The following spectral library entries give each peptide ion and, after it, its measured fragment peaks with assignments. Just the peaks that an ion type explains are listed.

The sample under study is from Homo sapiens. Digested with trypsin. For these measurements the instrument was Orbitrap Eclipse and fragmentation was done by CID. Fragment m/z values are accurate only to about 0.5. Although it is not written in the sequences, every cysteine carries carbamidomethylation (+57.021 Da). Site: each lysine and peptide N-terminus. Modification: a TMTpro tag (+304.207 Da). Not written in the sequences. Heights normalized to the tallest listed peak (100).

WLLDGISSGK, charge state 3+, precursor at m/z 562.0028
341.69: 11 y(4)(2+); 445.32: 13 b(5)(2+);
451.32: 32 y(1); 452.29: 7 y(1) isotope;
501.92: 100 b(6)(2+); 508.32: 70 y(2);
509.40: 14 y(2) isotope; 536.38: 25 b(7)-18(2+);
545.38: 70 b(7)(2+); 579.96: 56 b(8)-18(2+);
595.35: 30 y(3); 608.50: 36 b(9)-18(2+);
617.54: 9 b(9)(2+); 664.32: 10 y(4)-18;
682.39: 42 y(4); 683.37: 7 y(4) isotope;
717.49: 6 b(3); 889.46: 29 b(5);
890.44: 9 b(5) isotope; 1002.56: 10 b(6)
Conf.: 99%

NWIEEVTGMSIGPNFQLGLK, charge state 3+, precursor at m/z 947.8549
451.34: 32 y(1); 538.35: 17 b(6)(2+);
610.95: 44 y(8)(2+); 617.50: 19 b(8)(2+);
621.46: 47 y(3); 639.48: 73 y(9)(2+);
683.01: 29 b(9)(2+); 717.58: 51 b(10)-18(2+);
726.62: 21 b(10)(2+); 734.56: 26 y(4);
739.62: 21 y(11)(2+); 774.05: 71 b(11)-18(2+);
811.66: 36 b(12)(2+); 862.56: 16 y(5);
976.50: 13 b(5); 990.80: 23 b(15)(2+);
1075.55: 28 b(6); 1111.28: 47 b(17)(2+);
1176.67: 12 b(7); 1196.41: 25 b(19)(2+);
1220.77: 53 y(8); 1221.77: 30 y(8) isotope;
1277.78: 100 y(9); 1278.82: 46 y(9) isotope;
1364.70: 25 b(9); 1365.64: 15 b(9) isotope;
1546.86: 19 b(11)-18; 1547.83: 11 b(11)-18 isotope;
1564.84: 23 b(11); 1565.77: 17 b(11) isotope;
1621.92: 22 b(12); 1622.87: 13 b(12) isotope
Conf.: 99%

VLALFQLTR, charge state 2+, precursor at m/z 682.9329
404.33: 47 b(1); 517.37: 28 y(4) or b(2);
570.45: 100 b(3)-18; 588.36: 80 b(3);
674.17: 32 parent-18(2+); 701.50: 42 b(4);
777.59: 22 y(6); 848.52: 38 y(7) or b(5);
961.64: 77 y(8)
Conf.: 95%

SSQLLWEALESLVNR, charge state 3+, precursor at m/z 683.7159
289.15: 14 y(2); 388.22: 35 y(3);
389.20: 6 y(3) isotope; 501.30: 24 y(4);
502.29: 6 y(4) isotope; 510.32: 21 b(6)(2+);
571.29: 7 y(5)-17; 574.90: 38 b(7)(2+);
588.35: 39 y(5); 608.96: 7 y(10)(2+);
610.40: 100 b(8)(2+); 666.99: 79 b(9)(2+);
699.34: 6 y(6)-18; 700.37: 6 y(6)-17;
717.42: 29 y(6); 718.40: 6 y(6) isotope;
720.40: 7 b(4); 731.49: 64 b(10)(2+);
766.10: 34 b(11)-18(2+); 774.98: 40 b(11)(2+);
822.45: 71 b(12)-18(2+); 830.49: 12 y(7);
831.55: 18 b(12)(2+); 833.50: 25 b(5);
881.15: 89 b(13)(2+); 901.48: 11 y(8);
1019.49: 7 b(6)
Conf.: 99%

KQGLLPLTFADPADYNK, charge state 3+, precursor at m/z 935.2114
451.36: 5 y(1); 506.46: 8 y(6)(2+);
518.22: 6 b(4)(2+); 565.37: 5 y(2);
574.92: 32 b(5)(2+); 680.04: 12 b(7)(2+);
721.52: 8 b(8)-18(2+); 728.46: 13 y(3);
730.57: 12 b(8)(2+); 795.11: 9 b(9)-18(2+);
804.22: 10 b(9)(2+); 828.54: 9 y(12)(2+);
839.63: 28 b(10)(2+); 843.51: 7 y(4);
897.19: 100 b(11)(2+); 1011.56: 49 y(6);
1012.55: 12 y(6) isotope; 1038.55: 13 b(14)(2+);
1126.56: 12 y(7); 1148.76: 16 b(5);
1149.94: 4 b(5) isotope; 1197.62: 8 y(8);
1344.82: 5 y(9); 1655.97: 9 y(12);
1793.18: 5 b(11)
Conf.: 99%